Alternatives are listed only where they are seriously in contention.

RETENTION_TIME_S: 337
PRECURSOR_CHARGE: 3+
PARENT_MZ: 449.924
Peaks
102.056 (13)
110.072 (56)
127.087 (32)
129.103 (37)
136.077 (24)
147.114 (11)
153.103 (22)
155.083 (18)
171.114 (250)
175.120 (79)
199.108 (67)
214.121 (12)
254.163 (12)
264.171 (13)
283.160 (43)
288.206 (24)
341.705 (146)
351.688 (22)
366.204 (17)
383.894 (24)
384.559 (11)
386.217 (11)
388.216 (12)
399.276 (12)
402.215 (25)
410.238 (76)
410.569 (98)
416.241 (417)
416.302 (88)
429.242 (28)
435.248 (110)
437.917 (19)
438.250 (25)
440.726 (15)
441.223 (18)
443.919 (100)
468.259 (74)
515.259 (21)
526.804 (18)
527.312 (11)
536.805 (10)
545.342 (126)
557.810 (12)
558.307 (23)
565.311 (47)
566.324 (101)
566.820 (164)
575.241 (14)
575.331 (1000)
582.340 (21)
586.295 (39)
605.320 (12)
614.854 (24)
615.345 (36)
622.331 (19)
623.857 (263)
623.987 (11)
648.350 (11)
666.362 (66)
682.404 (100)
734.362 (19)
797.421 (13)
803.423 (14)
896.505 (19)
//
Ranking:
1. TPPRVDHEKIR (prob. 99%)
Mods: none | Share of listed intensity explained: 80% | Cleavages seen: 10 of 10 | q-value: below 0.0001
Peaks accounted for: 102.056 -> imm. E, 110.072 -> imm. H, 171.114 -> a2, 175.120 -> y1, 199.108 -> b2, 254.163 -> int PR, 264.171 -> y4-H2O²⁺, 288.206 -> y2, 341.705 -> y5²⁺, 399.276 -> y3-NH3, 402.215 -> b7²⁺, 416.241 -> y10³⁺, 416.302 -> y3, 443.919 -> precursor-H2O³⁺, 468.259 -> int PRVD, 526.804 -> y8²⁺, 545.342 -> y4, 565.311 -> int PPRVD, 566.324 -> y9-H2O²⁺, 566.820 -> y9-NH3²⁺, 575.331 -> y9²⁺, 605.320 -> int PRVDH, 614.854 -> y10-H2O²⁺, 615.345 -> y10-NH3²⁺, 623.857 -> y10²⁺, 648.350 -> b6-H2O, 666.362 -> b6, 682.404 -> y5, 734.362 -> int PRVDHE, 797.421 -> y6, 803.423 -> b7, 896.505 -> y7

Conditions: The sample was obtained from Acididesulfobacillus acetoxydans. The sample: strain: DSM 29876; material: cells; medium: anoxic basal medium with glycerol and yeast extract; time: mid-exponential phase; treatment: sulfate as electron acceptor (20 mM sulfate). The peptides come from proteins digested with trypsin. Instrument and fragmentation method: Orbitrap Exploris 480, HCD.